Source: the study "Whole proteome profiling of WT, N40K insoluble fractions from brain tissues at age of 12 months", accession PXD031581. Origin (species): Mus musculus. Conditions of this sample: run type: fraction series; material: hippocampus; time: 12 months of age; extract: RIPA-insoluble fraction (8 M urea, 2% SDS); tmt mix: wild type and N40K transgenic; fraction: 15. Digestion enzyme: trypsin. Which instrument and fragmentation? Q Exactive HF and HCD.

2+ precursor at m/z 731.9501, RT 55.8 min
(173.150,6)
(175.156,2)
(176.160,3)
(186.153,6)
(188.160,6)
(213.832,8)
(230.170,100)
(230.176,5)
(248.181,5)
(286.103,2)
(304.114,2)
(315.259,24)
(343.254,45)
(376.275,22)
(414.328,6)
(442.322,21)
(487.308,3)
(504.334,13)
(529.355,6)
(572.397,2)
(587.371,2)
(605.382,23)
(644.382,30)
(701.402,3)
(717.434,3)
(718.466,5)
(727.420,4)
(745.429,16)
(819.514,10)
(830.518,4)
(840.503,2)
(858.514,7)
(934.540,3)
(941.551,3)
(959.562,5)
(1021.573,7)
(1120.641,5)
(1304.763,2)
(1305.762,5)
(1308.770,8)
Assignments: y1 +K[+229.1629] = 376.275; y2 +Q = 504.334; y3 +T = 605.382; y4 +I = 718.466; y5 +T = 819.514; y6 +D = 934.540; y7 +S = 1021.573; y8 +V = 1120.641; b1 +[+229.1629]-L = 343.254; b2 +V = 442.322; b3 +S = 529.355; b4 +D = 644.382; b5 +T = 745.429; b6 +I = 858.514; b7 +T = 959.562; y2-NH3 = 487.308; y3-H2O = 587.371; b5-H2O = 727.420; b6-H2O = 840.503; b7-H2O = 941.551; a1 = 315.259; a2 = 414.328; a5 = 717.434; a6 = 830.518; int(SDT-H2O) = 286.103; int(SDT) = 304.114; whole tag = 230.170
Rank 1: [+229.1629]-LVSDTITQK[+229.1629]
Assignment confidence: 0.99
Modifications: a TMT 6/10/11-plex tag on the N-terminus and a TMT 6/10/11-plex tag on K9 | Chemical formula: C59[13C]8H117N13[15N]2O20 | Explained intensity: 86% | Protein match: Dystonin (Dst, Q91ZU6) | Species: Mus musculus | Observed mass: 1461.886 Da | Residues whose order the peaks leave open: none